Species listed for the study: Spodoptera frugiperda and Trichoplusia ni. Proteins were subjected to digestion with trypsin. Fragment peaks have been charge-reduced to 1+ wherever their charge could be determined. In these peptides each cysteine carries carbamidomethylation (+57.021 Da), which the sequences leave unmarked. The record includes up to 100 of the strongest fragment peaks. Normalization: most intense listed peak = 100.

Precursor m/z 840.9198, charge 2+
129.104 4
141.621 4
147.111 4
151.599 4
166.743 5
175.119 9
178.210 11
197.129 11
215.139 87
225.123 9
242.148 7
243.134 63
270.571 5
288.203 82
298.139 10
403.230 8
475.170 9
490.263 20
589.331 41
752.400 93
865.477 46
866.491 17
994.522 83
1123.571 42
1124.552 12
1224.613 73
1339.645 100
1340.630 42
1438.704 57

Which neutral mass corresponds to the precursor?
First m/z − 1.00728, then × 2: 1679.825 Da.

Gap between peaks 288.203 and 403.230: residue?
The difference is 115.027, which corresponds to aspartate (D), residue mass 115.027.

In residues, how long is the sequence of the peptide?
14 residues in total.

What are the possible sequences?
ELVDTEEIYVSDLR (99%)

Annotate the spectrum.
175.119 → y1+
215.139 → a2+
225.123 → b2-H2O+
243.134 → b2+
288.203 → y2+
403.230 → y3+
475.170 → int(DTEE)
490.263 → y4+
589.331 → y5+
752.400 → y6+
865.477 → y7+
994.522 → y8+
1123.571 → y9+
1224.613 → y10+
1339.645 → y11+
1438.704 → y12+

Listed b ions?
b2.